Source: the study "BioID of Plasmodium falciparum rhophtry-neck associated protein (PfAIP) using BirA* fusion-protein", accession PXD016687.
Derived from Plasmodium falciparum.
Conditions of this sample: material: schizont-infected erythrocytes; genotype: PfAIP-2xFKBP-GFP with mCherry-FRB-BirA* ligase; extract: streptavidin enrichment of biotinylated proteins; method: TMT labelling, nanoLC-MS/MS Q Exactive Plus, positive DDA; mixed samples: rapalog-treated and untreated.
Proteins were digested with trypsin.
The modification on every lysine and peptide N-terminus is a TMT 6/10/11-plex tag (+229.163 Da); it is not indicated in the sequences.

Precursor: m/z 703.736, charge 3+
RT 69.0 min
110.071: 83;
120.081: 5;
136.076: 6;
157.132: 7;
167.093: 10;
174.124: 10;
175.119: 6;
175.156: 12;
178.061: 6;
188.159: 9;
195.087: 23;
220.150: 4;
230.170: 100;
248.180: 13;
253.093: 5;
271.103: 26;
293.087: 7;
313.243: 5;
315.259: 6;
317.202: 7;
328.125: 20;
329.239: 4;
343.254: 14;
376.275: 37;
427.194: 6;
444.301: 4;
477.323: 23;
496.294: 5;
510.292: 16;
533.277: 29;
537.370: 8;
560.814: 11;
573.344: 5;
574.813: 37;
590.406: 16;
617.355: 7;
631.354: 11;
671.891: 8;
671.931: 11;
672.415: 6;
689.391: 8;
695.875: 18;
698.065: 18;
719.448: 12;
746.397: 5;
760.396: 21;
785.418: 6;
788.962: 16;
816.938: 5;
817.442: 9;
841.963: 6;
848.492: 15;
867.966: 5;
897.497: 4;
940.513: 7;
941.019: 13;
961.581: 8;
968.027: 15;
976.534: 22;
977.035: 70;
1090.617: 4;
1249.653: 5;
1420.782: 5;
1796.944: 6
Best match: STDKEEIEELTK
Confidence: 99%
Alternatives: none found
Matched intensity: 43%; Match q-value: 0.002; Protein's organism: Plasmodium falciparum; Measured neutral mass: 2108.186 Da; Residues the ladder does not order: T2-D3, K4-E5
Annotated peaks:
| m/z | ion |
|---|---|
| 230.170 | intact tag |
| 317.202 | b1 |
| 376.275 | y1 |
| 477.323 | y2 |
| 510.292 | b5++ |
| 533.277 | b3 |
| 574.813 | b6++ |
| 590.406 | y3 |
| 631.354 | b7++ |
| 695.875 | b8++ |
| 698.065 | precursor-NH3+++ |
| 719.448 | y4 |
| 760.396 | b9++ |
| 788.962 | y9++ |
| 816.938 | b10++ |
| 817.442 | b10++ M+1 |
| 848.492 | y5 |
| 961.581 | y6 |
| 1090.617 | y7 |